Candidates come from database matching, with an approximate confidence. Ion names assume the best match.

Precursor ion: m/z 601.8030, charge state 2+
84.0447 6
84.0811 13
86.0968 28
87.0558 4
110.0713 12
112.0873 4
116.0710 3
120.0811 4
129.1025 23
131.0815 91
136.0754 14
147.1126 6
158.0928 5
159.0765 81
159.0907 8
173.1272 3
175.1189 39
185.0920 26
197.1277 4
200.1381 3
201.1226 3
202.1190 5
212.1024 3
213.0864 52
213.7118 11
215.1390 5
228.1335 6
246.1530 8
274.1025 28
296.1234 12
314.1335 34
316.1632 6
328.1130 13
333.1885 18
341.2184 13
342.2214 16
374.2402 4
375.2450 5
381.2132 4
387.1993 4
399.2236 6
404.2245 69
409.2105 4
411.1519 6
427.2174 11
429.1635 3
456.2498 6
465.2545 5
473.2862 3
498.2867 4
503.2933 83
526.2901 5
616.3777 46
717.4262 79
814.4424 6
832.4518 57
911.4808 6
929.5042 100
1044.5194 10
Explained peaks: y1 at 175.12; y2 at 246.15; y3 at 333.19; y4 at 404.22; y5 at 503.29; y6 at 616.38; y7 at 717.43; y8 at 832.45; y9 at 929.50; y9^2+ at 465.25; b2 at 159.08; b3 at 274.10; y1-NH3 at 158.09; y3-NH3 at 316.16; y4-NH3 at 387.20; y8-H2O at 814.44; y9-H2O^2+ at 456.25; a2 at 131.08; int. DP-CO at 185.09; int. TL-H2O at 197.13; int. DP at 213.09; int. TL at 215.14; int. PDT-H2O at 296.12; int. PDT at 314.13; int. DPD at 328.11; int. PDTL at 427.22; int. DPDT at 429.16; int. PDTLV at 526.29; imm L/I at 86.10; imm R-NH3 at 112.09
Plausible peptides:
#1 SADPDTLVASAR: 99%
Modified residues: none | Mass error: -2.0 ppm | Share of listed intensity explained: 82% | Bond coverage: 10 of 11 | Neutral mass: 1201.591 Da | Residues the ladder does not order: S1-A2

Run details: This one is from Hyphomicrobium sp. MC8b. Sample details: strain: MC8b; material: cells; medium: mineral minimal medium; time: exponential phase; genome: PRJEB40967. Digestion of the proteins employed trypsin. MS/MS acquired on Q Exactive HF.